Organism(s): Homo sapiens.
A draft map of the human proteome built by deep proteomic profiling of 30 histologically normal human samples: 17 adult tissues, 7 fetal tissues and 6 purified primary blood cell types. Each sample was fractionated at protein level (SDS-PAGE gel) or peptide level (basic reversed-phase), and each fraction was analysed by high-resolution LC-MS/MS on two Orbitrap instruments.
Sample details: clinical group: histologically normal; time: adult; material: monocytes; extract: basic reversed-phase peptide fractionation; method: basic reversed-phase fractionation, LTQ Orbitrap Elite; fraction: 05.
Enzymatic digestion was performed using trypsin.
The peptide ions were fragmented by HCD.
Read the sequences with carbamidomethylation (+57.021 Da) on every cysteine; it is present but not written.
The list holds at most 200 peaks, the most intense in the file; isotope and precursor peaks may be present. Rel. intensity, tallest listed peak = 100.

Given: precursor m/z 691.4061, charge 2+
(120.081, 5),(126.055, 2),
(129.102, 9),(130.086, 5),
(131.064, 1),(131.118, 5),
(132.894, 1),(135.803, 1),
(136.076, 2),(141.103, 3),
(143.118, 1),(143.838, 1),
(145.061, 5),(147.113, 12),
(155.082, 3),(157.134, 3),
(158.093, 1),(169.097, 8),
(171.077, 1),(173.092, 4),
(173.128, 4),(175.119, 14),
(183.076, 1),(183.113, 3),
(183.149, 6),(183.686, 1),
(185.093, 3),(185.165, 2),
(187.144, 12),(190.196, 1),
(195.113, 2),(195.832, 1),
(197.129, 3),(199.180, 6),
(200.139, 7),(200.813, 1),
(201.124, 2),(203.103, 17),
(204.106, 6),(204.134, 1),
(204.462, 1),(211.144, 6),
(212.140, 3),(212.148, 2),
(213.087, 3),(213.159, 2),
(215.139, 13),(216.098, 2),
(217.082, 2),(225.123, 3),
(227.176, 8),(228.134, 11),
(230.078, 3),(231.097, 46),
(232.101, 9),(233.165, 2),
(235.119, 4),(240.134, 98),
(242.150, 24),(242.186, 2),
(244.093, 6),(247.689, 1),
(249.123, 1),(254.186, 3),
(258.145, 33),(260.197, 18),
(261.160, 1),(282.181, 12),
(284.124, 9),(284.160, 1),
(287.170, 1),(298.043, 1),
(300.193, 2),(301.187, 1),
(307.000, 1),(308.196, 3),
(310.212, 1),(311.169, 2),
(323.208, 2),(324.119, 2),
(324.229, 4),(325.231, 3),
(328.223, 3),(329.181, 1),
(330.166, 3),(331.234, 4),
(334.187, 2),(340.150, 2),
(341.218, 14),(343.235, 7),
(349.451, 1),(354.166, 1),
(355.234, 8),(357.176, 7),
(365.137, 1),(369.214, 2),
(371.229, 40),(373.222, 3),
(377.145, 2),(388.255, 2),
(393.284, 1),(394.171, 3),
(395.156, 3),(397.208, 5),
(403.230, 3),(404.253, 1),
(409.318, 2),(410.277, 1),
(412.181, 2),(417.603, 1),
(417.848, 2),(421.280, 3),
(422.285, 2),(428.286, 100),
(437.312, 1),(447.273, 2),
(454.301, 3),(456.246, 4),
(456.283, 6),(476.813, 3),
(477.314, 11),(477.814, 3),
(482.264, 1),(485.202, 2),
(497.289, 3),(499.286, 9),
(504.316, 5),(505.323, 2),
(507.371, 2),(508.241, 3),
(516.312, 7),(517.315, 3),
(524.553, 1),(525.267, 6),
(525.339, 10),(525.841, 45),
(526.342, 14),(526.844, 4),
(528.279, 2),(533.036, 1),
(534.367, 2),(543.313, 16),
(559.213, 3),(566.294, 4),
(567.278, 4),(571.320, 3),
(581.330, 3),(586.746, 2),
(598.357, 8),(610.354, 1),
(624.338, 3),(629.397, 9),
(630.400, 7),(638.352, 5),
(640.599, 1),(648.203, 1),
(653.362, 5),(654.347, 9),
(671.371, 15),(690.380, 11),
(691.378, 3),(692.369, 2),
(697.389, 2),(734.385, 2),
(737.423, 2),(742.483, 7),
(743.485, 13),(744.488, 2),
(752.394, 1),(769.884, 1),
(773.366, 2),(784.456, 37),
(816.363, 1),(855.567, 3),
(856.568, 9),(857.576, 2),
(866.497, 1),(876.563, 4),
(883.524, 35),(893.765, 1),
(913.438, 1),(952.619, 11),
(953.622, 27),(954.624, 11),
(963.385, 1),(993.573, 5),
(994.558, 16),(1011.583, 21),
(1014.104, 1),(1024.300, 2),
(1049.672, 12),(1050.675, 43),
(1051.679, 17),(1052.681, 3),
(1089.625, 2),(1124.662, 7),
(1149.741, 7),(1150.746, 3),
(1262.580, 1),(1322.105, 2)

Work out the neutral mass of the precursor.
1380.798 Da; that is (m/z − 1.00728) times 2.

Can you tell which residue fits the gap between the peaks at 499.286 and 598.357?
The gap equals 99.071 and corresponds to valine (V), which has a residue mass of 99.068.

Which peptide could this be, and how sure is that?
(+43.01)-TLLQVLQDPALK
Confidence: very strong

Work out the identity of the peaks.
129.10 -> y1-H2O, 130.09 -> y1-NH3, 141.10 -> internal-PA-CO, 145.06 -> b1, 147.11 -> y1, 169.10 -> internal-PA, 185.09 -> internal-DP-CO, 185.17 -> internal-VL-CO, 199.18 -> internal-LL-CO, 200.14 -> internal-QV-CO, 213.09 -> internal-DP, 213.16 -> internal-VL, 216.10 -> internal-QD-CO, 227.18 -> internal-LL, 228.13 -> internal-QV, 240.13 -> b2-H2O, 242.15 -> internal-LQ, 242.19 -> y2-H2O, 244.09 -> internal-QD, 258.15 -> b2, 260.20 -> y2, 282.18 -> internal-PAL, 284.12 -> internal-DPA, 331.23 -> y3, 341.22 -> internal-LQV, 343.24 -> a3, 355.23 -> internal-LLQ, 357.18 -> internal-LQD, 371.23 -> b3, 397.21 -> internal-DPAL, 410.28 -> y4-H2O, 412.18 -> internal-QDPA, 428.29 -> y4, 454.30 -> internal-LLQV, 456.25 -> internal-VLQD, 482.26 -> b4-NH3, 497.29 -> y9-H2O++, 499.29 -> b4, 543.31 -> y5, 581.33 -> b5-NH3, 598.36 -> b5, 653.36 -> y6-H2O, 654.35 -> y6-NH3, 671.37 -> y6, 784.46 -> y7, 866.50 -> y8-NH3, 883.52 -> y8, 993.57 -> y9-H2O, 994.56 -> y9-NH3, 1011.58 -> y9, 1124.66 -> y10

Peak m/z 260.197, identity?
m/z 260.197 corresponds to y2, i.e. the last 2 residues (LK), charge 1+.